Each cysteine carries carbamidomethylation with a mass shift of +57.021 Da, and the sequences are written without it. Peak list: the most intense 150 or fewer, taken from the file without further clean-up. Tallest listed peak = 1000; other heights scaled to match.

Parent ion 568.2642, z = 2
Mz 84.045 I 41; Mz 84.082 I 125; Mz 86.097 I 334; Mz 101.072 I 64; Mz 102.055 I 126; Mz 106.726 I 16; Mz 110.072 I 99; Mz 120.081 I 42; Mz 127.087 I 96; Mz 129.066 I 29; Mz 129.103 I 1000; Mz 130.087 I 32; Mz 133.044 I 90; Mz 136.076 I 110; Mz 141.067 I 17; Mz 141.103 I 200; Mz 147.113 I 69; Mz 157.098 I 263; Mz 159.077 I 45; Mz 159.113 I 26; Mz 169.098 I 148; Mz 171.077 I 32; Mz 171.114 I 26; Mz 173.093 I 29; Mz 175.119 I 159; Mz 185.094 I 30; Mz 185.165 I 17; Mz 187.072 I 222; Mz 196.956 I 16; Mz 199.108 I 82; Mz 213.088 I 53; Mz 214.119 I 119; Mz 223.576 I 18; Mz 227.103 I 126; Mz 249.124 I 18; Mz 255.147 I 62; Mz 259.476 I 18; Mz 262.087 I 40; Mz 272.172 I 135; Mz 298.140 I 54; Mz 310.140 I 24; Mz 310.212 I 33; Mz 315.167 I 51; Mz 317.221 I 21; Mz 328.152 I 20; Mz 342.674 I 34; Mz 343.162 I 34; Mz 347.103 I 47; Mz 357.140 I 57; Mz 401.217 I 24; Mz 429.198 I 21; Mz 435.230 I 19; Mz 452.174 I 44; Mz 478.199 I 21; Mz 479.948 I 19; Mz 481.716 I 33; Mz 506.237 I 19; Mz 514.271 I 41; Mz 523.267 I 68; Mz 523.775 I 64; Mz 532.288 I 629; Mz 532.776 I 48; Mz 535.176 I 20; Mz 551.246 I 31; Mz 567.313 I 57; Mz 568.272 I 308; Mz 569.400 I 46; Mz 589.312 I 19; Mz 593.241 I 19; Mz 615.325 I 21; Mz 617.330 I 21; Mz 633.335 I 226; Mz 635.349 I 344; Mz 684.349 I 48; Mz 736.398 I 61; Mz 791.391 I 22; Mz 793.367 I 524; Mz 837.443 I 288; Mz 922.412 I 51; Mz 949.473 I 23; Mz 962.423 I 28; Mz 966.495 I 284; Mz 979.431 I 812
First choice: GVGECTPYPR (near certain, 99%)
Mods: only the fixed ones | Elemental formula: C48H74N14O16S | Monoisotopic mass: 1134.5128 Da | Explained intensity: 56% | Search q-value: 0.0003 | Observed mass: 1134.514 Da | Order taken from the database: G1-V2, P7-Y8
Ion assignments:
84.045 → Imm-E-H2O
102.055 → Imm-E
129.103 → a_2
133.044 → Imm-C(cam)
136.076 → Imm-Y
157.098 → b_2
159.077 → int(GE-CO)
171.114 → int(TP-CO)
175.119 → y_1
187.072 → int(GE)
199.108 → int(TP)
214.119 → b_3
255.147 → y_2-NH3
262.087 → int(CT)
272.172 → y_2
315.167 → a_4
343.162 → b_4
347.103 → int(GEC)
532.288 → y_4
615.325 → y_5-H2O
633.335 → y_5
793.367 → y_6
922.412 → y_7
979.431 → y_8

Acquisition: Sample from Enterobacter cloacae. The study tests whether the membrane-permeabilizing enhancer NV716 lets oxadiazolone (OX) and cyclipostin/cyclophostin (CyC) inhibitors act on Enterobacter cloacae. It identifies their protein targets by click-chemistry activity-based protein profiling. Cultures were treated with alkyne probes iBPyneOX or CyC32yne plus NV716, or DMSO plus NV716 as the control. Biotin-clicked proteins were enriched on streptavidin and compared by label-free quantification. Sample details: strain: ATCC 23355; material: cell lysate; extract: streptavidin enrichment of click-labelled proteins. The sample was digested using trypsin. Run on Q Exactive Plus. Fragments with a clear isotope pattern were recalculated as singly charged ions.